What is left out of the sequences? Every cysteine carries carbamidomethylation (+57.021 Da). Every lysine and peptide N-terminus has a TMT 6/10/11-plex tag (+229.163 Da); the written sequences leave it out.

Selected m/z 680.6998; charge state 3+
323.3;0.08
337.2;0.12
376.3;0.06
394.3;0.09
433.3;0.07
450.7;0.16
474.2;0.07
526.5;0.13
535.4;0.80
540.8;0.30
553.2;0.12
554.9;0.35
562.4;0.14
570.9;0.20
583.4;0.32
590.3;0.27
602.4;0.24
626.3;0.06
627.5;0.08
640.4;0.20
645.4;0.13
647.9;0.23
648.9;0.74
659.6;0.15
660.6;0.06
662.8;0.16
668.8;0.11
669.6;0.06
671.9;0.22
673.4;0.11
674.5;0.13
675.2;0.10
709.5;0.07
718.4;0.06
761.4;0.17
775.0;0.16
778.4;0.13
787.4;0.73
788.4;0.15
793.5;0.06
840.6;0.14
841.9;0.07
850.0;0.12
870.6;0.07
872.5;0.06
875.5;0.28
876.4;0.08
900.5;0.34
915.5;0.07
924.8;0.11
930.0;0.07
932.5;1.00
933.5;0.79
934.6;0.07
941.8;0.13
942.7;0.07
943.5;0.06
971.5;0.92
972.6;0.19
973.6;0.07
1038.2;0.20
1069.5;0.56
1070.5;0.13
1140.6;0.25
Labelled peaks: 474.2 [y4]; 535.4 [y10++]; 554.9 [b9++]; 570.9 [y11++]; 583.4 [b10++]; 602.4 [b4]; 627.5 [y12++]; 640.4 [b11++]; 645.4 [a5]; 673.4 [b5]; 674.5 [y6]; 718.4 [b13-H2O++]; 761.4 [y7]; 775.0 [b14-H2O++]; 787.4 [b6]; 788.4 [b6 iso1]; 793.5 [y15++]; 840.6 [b15++]; 841.9 [y16++]; 870.6 [y17++]; 872.5 [a7]; 875.5 [y8]; 876.4 [y8 iso1]; 900.5 [b7]; 915.5 [y9-NH3]; 932.5 [y9]; 971.5 [b8]; 972.6 [b8 iso1]; 1069.5 [y10]; 1070.5 [y10 iso1]; 1140.6 [y11]
Best candidate: AGPFANIAHGNSSIIADR - 99%
Formula: C86[13C]4H143N26[15N]O27 | Precursor error: +1.2 ppm | Explained intensity: 61% | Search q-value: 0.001 | Taxon: Homo sapiens | Observed mass: 2039.078 Da | Specificity: one end was not made by the enzyme

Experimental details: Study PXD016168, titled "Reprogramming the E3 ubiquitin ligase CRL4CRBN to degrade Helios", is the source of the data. Sample: Homo sapiens. Sample conditions: run type: fraction series; strain: Jurkat; material: cells; health: T-cell acute lymphoblastic leukemia cell line; time: 4 hours; tmt channels: vehicle (DMSO) x3, ALV1 1 µM, ALV2 1 µM; fraction: 2. Digestion: trypsin. Measured on Orbitrap Fusion Lumos (CID). Fragment m/z values are accurate only to about 0.5.